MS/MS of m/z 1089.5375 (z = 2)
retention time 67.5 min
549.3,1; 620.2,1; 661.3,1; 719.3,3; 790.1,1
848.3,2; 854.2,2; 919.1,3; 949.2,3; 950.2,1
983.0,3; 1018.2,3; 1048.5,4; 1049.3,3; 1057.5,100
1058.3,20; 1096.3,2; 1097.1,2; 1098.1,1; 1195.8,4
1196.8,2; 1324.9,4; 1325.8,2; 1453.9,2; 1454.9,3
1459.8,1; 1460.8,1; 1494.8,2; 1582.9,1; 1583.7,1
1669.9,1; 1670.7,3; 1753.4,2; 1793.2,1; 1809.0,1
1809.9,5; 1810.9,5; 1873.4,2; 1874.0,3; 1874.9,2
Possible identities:
1. (itraq8)-GM(ox)SEEEVFTEVANLFR (prob. 0.90)
Molecular formula: C88[13C]7H148N23[15N]O32S; Calculated mass: 2177.0617 Da; Precursor mass error: -0.6 ppm; Cleavages seen: 4 of 15; Measured neutral mass: 2177.060 Da
Peak labels:
719.3: y6
949.2: y8
854.2: b5
950.2: y8+i
620.2: y5

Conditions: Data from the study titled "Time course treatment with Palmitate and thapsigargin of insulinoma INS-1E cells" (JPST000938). The biological source of the sample is Rattus rattus. Sample conditions: material: INS-1E insulinoma cells; strain: INS-1E. The peptides result from digestion with trypsin. MS/MS on LTQ Orbitrap Velos, fragmentation by CID. Fragment tolerance: 0.5 m/z.